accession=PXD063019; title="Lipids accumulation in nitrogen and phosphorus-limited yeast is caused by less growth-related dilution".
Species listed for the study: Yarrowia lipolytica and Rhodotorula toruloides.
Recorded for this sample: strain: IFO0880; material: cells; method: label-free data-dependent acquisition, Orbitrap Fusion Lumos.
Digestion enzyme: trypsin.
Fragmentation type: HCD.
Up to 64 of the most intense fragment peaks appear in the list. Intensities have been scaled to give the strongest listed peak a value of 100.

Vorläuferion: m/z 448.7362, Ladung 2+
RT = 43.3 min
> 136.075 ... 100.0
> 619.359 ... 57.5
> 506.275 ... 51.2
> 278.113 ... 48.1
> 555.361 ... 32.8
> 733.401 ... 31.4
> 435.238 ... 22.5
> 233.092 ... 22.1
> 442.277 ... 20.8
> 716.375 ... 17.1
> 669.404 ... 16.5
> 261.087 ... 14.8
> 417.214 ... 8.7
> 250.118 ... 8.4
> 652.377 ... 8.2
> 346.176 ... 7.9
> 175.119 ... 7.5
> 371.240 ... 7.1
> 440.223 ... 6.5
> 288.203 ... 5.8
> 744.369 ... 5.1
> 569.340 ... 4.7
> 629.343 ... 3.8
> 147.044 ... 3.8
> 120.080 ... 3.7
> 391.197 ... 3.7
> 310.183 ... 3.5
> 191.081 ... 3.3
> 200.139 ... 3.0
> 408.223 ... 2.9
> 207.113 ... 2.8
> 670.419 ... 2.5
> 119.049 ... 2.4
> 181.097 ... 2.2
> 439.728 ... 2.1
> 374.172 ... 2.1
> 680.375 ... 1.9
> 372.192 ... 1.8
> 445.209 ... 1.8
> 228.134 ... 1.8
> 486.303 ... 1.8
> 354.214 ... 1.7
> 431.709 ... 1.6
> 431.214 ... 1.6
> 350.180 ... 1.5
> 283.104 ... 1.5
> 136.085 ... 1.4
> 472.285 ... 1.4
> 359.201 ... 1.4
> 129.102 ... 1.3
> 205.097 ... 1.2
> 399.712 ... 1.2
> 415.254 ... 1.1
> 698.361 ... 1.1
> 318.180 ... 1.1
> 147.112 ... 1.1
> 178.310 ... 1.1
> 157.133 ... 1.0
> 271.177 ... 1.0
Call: YNLAM[Oxidation]LR, probability 0.95
Calculated monoisotopic mass: 895.4586 Da; Precursor error: -0.8 ppm; Share of listed intensity explained: 81%; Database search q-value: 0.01; Residues whose order the peaks leave open: none
Labelled peaks:
136.075 → imm Y
175.119 → y1
200.139 → internal-NL-CO
228.134 → internal-NL
250.118 → a2
261.087 → b2-NH3
271.177 → y2-NH3
278.113 → b2
288.203 → y2
310.183 → y5++
371.240 → y3-CH4SO
374.172 → b3-NH3
391.197 → b3
435.238 → y3
439.728 → precursor-H2O++
440.223 → precursor-NH3++
442.277 → y4-CH4SO
445.209 → b4-NH3
506.275 → y4
555.361 → y5-CH4SO
619.359 → y5
669.404 → y6-CH4SO
716.375 → y6-NH3
733.401 → y6